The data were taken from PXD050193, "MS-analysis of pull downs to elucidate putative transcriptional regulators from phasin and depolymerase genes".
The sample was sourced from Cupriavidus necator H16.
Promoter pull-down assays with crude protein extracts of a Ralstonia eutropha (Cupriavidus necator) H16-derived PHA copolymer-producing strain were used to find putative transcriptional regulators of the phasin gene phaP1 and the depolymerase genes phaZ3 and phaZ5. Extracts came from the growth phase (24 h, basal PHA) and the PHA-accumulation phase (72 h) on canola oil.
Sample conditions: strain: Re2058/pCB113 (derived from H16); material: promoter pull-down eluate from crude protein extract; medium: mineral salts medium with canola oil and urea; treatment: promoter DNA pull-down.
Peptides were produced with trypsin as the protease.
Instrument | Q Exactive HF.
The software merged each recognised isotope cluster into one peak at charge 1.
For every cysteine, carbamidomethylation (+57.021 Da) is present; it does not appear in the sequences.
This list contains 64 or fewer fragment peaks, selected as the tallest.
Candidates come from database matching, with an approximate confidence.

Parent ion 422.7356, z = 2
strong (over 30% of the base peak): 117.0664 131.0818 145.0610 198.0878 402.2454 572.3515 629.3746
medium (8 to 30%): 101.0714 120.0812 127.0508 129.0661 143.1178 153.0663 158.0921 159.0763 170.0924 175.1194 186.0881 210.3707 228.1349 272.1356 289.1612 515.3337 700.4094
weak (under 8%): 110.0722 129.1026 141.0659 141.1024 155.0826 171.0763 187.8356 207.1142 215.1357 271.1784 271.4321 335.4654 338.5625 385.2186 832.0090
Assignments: 101.0714 is internal-AG-CO, 117.0664 is a2+, 127.0508 is b2-H2O+, 129.0661 is internal-AG, 131.0818 is internal-SA-CO, 141.0659 is internal-SA-H2O, 145.0610 is b2+, 158.0921 is y1-NH3+, 159.0763 is internal-SA, 175.1194 is y1+, 186.0881 is internal-AGG, 198.0878 is b3-H2O+, 228.1349 is internal-IN, 272.1356 is y2-NH3+, 289.1612 is y2+, 385.2186 is y3-NH3+, 402.2454 is y3+, 515.3337 is y4+, 572.3515 is y5+, 629.3746 is y6+, 700.4094 is y7+
Best candidate: GSAGGLINR (confidence 0.99)
Mods: none
Monoisotopic mass: 843.4563 Da
Precursor mass error: +0.5 ppm
Observed mass: 843.457 Da
Residues whose order the peaks leave open: G1-S2